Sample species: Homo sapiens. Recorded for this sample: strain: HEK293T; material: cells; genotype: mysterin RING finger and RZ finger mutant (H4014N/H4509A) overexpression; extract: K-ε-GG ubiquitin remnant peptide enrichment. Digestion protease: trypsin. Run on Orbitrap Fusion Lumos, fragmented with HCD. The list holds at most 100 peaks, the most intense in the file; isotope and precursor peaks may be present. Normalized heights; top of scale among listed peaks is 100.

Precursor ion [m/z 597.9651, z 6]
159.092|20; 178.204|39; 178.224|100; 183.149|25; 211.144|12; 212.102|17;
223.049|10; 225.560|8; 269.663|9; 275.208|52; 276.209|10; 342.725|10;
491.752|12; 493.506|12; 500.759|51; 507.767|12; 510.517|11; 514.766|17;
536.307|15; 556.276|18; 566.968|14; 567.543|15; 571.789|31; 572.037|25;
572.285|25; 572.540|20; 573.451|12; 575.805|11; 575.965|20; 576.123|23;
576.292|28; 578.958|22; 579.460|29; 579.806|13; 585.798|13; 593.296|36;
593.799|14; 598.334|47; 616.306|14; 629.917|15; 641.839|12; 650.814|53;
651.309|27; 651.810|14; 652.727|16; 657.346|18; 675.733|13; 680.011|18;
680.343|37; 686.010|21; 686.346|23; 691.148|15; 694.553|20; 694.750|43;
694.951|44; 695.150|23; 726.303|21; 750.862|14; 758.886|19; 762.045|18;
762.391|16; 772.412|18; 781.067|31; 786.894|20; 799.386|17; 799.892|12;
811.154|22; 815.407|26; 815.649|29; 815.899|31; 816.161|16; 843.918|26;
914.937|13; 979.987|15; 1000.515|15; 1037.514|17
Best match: GGPLDGTYRLIQFHFHWGSLDGQGSEHTVDKK
Estimated confidence: tentative
Precursor neutral mass: 3581.747 Da
Marked peaks: {"159.092": "Imm-W", "212.102": "b3", "275.208": "y2", "276.209": "y2 M+1", "491.752": "y9-H2O²⁺", "500.759": "y9²⁺", "556.276": "y10-NH3²⁺", "578.958": "y30⁶⁺", "593.296": "y11²⁺", "593.799": "y11²⁺ M+1", "650.814": "y12²⁺", "651.309": "y12²⁺ M+1", "651.810": "y12²⁺ M+2", "750.862": "y14²⁺", "1000.515": "y9"}